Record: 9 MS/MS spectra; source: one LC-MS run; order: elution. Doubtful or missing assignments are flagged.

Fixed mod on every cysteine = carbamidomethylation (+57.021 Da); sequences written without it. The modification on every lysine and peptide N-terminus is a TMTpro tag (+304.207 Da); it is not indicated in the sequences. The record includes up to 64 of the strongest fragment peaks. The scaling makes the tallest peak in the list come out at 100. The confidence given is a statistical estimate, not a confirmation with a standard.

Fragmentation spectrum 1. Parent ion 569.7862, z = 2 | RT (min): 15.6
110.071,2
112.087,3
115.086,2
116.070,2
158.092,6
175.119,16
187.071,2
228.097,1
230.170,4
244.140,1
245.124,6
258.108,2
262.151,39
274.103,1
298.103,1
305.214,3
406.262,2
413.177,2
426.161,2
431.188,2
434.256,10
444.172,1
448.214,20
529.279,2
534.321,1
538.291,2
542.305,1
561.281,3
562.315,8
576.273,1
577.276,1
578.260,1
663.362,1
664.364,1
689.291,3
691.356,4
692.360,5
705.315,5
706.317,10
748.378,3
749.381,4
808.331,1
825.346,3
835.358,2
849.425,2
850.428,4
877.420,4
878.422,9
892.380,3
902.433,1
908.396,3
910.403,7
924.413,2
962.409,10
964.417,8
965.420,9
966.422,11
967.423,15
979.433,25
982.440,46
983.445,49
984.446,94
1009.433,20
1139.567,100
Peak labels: 112.087 -> immonium R-NH3, 158.092 -> y1-NH3, 175.119 -> y1, 244.140 -> y2-H2O, 245.124 -> y2-NH3, 262.151 -> y2, 274.103 -> internal GES, 305.214 -> cleaved tag, 406.262 -> a1, 431.188 -> y4-NH3, 434.256 -> b1, 444.172 -> internal QEGE, 448.214 -> y4, 534.321 -> a2, 562.315 -> b2, 663.362 -> a3, 691.356 -> b3, 705.315 -> y6, 748.378 -> b4, 849.425 -> a5, 877.420 -> b5
Proposed sequence: Q[+0.9840]QEGESR
Probability correct: 99%
PTMs: deamidation on Q1
Share of listed intensity explained: 23%
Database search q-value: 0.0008
Stretches of unproven order: none

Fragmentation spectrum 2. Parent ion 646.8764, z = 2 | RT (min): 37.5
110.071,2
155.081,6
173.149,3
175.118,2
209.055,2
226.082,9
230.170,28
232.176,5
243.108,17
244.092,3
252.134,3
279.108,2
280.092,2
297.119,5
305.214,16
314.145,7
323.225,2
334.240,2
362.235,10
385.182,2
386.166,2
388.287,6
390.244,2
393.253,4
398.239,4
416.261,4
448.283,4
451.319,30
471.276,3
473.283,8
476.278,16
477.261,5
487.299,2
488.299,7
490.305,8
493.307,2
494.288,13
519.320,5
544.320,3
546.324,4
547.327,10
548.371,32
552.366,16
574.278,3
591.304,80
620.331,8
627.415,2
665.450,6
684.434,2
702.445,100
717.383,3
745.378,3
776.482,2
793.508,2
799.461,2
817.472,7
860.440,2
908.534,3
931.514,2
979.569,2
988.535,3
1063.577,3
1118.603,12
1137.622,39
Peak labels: 155.081 -> internal GP, 252.134 -> internal GPP, 305.214 -> cleaved tag, 334.240 -> a1, 362.235 -> b1, 448.283 -> a2, 451.319 -> y1, 476.278 -> b2, 548.371 -> y2, 574.278 -> b3-NH3, 591.304 -> b3, 627.415 -> y3-H2O, 684.434 -> y4-H2O, 702.445 -> y4, 717.383 -> a5, 745.378 -> b5, 817.472 -> y5, 931.514 -> y6
Proposed sequence: GNN[+0.9840]GPPK
Probability correct: 98%
PTMs: deamidation on N3
Share of listed intensity explained: 53%
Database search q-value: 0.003
Stretches of unproven order: G4-P5

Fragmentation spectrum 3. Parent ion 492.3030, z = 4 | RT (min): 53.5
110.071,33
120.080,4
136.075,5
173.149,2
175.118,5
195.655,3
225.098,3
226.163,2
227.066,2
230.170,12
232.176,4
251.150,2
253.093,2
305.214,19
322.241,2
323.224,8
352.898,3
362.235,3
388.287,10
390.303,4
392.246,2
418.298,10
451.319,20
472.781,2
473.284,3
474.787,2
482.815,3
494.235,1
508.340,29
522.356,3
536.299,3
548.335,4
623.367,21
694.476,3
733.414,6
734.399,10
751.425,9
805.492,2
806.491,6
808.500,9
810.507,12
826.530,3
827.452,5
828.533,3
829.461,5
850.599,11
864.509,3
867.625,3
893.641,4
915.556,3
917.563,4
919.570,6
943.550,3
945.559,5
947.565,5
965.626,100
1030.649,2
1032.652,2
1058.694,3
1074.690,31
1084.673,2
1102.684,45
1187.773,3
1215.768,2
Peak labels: 110.071 -> immonium H, 225.098 -> internal DH-CO, 226.163 -> y1++, 251.150 -> y6++++, 253.093 -> internal DH, 305.214 -> cleaved tag, 390.303 -> a1, 418.298 -> b1, 451.319 -> y1, 494.235 -> internal DHLQ, 508.340 -> y2, 548.335 -> internal KD, 623.367 -> y3, 733.414 -> y4-H2O, 734.399 -> y4-NH3, 751.425 -> y4, 850.599 -> b2, 864.509 -> y5, 965.626 -> b3, 1074.690 -> a4, 1084.673 -> b4-H2O, 1102.684 -> b4, 1187.773 -> a5, 1215.768 -> b5
Proposed sequence: IKDHLQN[+0.9840]GK
Probability correct: 99%
PTMs: deamidation on N7
Share of listed intensity explained: 69%
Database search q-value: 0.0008
Stretches of unproven order: none

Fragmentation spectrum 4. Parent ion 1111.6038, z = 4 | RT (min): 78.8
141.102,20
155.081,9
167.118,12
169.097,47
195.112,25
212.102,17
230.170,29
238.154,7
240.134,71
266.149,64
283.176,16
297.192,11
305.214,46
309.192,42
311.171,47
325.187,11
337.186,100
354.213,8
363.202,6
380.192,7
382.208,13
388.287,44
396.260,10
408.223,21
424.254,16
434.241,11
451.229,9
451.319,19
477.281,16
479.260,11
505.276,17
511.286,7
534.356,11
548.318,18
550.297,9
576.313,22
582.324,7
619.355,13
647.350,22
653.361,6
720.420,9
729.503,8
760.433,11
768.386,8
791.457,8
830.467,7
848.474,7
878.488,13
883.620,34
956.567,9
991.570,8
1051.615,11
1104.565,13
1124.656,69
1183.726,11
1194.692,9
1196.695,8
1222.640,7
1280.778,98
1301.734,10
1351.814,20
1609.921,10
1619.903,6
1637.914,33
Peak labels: 305.214 -> cleaved tag, 451.319 -> y1, 791.457 -> y8++, 830.467 -> y4-H2O, 848.474 -> y4, 1280.778 -> y5, 1351.814 -> b6
Proposed sequence: CKLELVVGSPASCM[+15.9949]ELELYGADDKFYSK at M+1
Probability correct: 35%
Could also be: CKLELVVGSP[+15.9949]ASCMELELYGADDKFYSK at M+1 (confidence 10%)
Localization is not certain.

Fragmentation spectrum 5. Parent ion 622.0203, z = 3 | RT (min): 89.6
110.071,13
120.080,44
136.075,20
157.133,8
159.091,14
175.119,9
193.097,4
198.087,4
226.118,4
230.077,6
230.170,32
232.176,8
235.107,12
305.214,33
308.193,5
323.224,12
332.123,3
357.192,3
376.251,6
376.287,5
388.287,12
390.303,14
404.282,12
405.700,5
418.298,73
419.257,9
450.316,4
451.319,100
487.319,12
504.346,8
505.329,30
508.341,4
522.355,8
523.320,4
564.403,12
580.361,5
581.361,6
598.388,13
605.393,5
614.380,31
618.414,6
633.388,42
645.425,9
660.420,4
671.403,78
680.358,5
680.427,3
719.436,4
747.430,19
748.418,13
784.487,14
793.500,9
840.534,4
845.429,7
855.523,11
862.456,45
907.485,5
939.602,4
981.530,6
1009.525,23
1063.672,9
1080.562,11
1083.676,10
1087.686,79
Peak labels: 120.080 -> immonium F, 136.075 -> immonium Y, 230.077 -> internal NN[+0.9840], 305.214 -> cleaved tag, 390.303 -> a1, 418.298 -> b1, 451.319 -> y1, 487.319 -> b2-H2O, 505.329 -> b2, 605.393 -> a3, 614.380 -> y2, 633.388 -> b3, 671.403 -> y3, 680.358 -> y9++, 719.436 -> a4, 747.430 -> b4, 784.487 -> y4, 845.429 -> b5-NH3, 855.523 -> y5, 862.456 -> b5, 981.530 -> a6, 1009.525 -> b6, 1080.562 -> b7
Proposed sequence: LSQNN[+0.9840]FALGYK
Probability correct: 75%
Could also be: LSQN[+0.9840]NFALGYK (confidence 25%)
Localization is not certain.

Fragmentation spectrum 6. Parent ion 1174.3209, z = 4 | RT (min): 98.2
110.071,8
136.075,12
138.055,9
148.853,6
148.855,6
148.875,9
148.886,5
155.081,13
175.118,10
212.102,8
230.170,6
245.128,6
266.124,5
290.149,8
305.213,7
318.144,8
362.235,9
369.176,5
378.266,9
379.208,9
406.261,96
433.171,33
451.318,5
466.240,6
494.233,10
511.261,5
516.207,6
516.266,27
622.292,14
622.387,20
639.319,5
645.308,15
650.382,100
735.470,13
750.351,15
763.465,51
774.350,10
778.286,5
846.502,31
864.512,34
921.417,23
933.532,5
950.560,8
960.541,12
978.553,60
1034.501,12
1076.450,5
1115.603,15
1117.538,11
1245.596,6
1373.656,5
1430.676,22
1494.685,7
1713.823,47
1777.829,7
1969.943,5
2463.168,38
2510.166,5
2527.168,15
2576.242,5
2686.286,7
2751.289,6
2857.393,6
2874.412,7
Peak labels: 110.071 -> immonium H, 136.075 -> immonium Y, 155.081 -> internal PG, 175.118 -> y1, 212.102 -> internal NP, 245.128 -> internal PF, 266.124 -> internal HQ, 305.213 -> cleaved tag, 318.144 -> internal PGY, 378.266 -> a1, 379.208 -> y3, 406.261 -> b1, 433.171 -> internal PGYD, 494.233 -> internal PGTTH, 516.266 -> y4, 622.292 -> internal PGTTHQ, 622.387 -> a3, 645.308 -> y5, 650.382 -> b3, 735.470 -> a4, 763.465 -> b4, 774.350 -> y6, 846.502 -> b5-H2O, 864.512 -> b5, 921.417 -> y7, 950.560 -> a6, 960.541 -> b6-H2O, 978.553 -> b6, 1034.501 -> y8, 1115.603 -> b8-NH3, 1117.538 -> y9-CH4SO, 1245.596 -> y10-CH4SO, 1373.656 -> y11-CH4SO, 1430.676 -> y12-CH4SO, 1494.685 -> y12, 1713.823 -> y15-CH4SO, 1777.829 -> y15, 1969.943 -> y17-CH4SO, 2463.168 -> y22-CH4SO, 2527.168 -> y22, 2576.242 -> y23-CH4SO, 2751.289 -> y24-NH3, 2874.412 -> y26-CH4SO
Proposed sequence: TPFITNPGYDTEN[+0.9840]GIQLPGTTHQQPSVGQQM[+15.9949]IFEEHGFR at M+1
Probability correct: 85%
PTMs: deamidation on N13 and oxidation on M31
Share of listed intensity explained: 86%
Stretches of unproven order: P2-F3, P7-L17, P18-Q24, P25-V27, G28-M31, G37-F38

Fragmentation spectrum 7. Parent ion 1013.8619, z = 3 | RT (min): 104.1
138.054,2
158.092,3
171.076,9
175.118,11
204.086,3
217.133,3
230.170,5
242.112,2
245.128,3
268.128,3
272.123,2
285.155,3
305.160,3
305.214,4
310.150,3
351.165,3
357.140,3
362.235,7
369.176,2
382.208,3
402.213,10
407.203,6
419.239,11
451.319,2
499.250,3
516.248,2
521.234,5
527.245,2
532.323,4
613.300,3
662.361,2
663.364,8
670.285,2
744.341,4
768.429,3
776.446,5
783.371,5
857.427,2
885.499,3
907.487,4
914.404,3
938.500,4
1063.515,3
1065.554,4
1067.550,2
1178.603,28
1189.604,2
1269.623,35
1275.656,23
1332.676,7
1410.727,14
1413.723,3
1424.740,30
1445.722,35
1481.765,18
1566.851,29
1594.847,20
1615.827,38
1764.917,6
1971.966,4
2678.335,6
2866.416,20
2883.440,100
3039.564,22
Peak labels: 158.092 -> y1-NH3, 171.076 -> internal P[+15.9949]G, 175.118 -> y1, 217.133 -> internal PF-CO, 242.112 -> internal P[+15.9949]GA, 245.128 -> internal PF, 268.128 -> internal PP[+15.9949]G, 272.123 -> internal P[+15.9949]GT, 305.160 -> y2-NH3, 305.214 -> cleaved tag, 357.140 -> internal P[+15.9949]GAD, 362.235 -> b1, 369.176 -> internal PP[+15.9949]GT, 402.213 -> y3-NH3, 419.239 -> y3, 516.248 -> internal P[+15.9949]GTML, 527.245 -> internal P[+15.9949]GADGL, 532.323 -> y4, 613.300 -> internal PP[+15.9949]GTML, 663.364 -> y5, 768.429 -> b5-NH3, 776.446 -> y6, 907.487 -> y7, 938.500 -> b7-NH3, 1065.554 -> y9, 1178.603 -> y10, 1275.656 -> y11, 1332.676 -> y12, 1424.740 -> b12, 1445.722 -> y13, 1481.765 -> b13, 1566.851 -> a14, 1594.847 -> b14, 1615.827 -> y15, 1764.917 -> b16, 1971.966 -> y19, 2678.335 -> y26, 3039.564 -> prec
Proposed sequence: GPP[+15.9949]GRP[+15.9949]GLP[+15.9949]GADGLP[+15.9949]GPP[+15.9949]GTMLMLPFR
Probability correct: 70%

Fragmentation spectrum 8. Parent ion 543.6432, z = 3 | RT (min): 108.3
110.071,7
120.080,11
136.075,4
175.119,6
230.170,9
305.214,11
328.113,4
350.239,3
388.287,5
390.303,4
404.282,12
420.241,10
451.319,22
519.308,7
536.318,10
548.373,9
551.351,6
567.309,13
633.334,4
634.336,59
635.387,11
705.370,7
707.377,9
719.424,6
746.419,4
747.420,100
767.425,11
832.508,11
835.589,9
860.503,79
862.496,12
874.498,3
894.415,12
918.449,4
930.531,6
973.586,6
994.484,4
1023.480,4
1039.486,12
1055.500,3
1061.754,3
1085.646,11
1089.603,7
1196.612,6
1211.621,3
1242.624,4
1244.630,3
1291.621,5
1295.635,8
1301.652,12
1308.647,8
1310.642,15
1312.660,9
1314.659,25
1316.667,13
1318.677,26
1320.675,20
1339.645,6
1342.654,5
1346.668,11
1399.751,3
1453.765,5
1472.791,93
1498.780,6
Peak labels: 120.080 -> immonium F, 305.214 -> cleaved tag, 390.303 -> a1, 451.319 -> y1, 767.425 -> b4, 862.496 -> y4, 918.449 -> b5, 1211.621 -> y7
Proposed sequence: ISFDEFIK plus a sodium ion in place of a proton (+21.982 Da), site not determined
Probability correct: 40%

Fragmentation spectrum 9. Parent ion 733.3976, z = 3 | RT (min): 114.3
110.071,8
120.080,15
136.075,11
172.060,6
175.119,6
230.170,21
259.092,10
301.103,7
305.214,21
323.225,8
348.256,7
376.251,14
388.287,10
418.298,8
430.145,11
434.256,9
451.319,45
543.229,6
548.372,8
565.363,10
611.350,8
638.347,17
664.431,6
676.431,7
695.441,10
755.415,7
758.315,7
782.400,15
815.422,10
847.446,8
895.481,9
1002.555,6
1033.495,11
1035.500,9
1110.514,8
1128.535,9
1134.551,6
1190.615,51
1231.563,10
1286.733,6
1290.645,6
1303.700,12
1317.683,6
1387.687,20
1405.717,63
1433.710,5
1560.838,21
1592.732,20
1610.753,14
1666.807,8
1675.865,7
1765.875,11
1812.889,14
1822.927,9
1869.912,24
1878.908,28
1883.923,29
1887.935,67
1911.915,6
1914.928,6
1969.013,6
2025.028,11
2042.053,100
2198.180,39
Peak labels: 120.080 -> immonium F, 305.214 -> cleaved tag, 348.256 -> a1, 376.251 -> b1, 451.319 -> y1, 565.363 -> y2, 638.347 -> b3, 664.431 -> y3, 782.400 -> b5, 895.481 -> b6, 1190.615 -> y7, 1303.700 -> y8, 1387.687 -> b10, 1560.838 -> y11, 1675.865 -> y12, 1822.927 -> y13, 2198.180 -> prec
Proposed sequence: AFDSGIIPMEFVNK and a sodium ion in place of a proton (+21.982 Da), position not fixed by the fragments
Probability correct: 90%

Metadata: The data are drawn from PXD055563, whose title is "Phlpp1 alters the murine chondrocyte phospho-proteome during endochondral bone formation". The specimen is from Mus musculus. The sample: material: chondrocytes; extract: total protein (unenriched); fraction: 12. The proteins had been digested by trypsin. Source instrument: Orbitrap Fusion Lumos.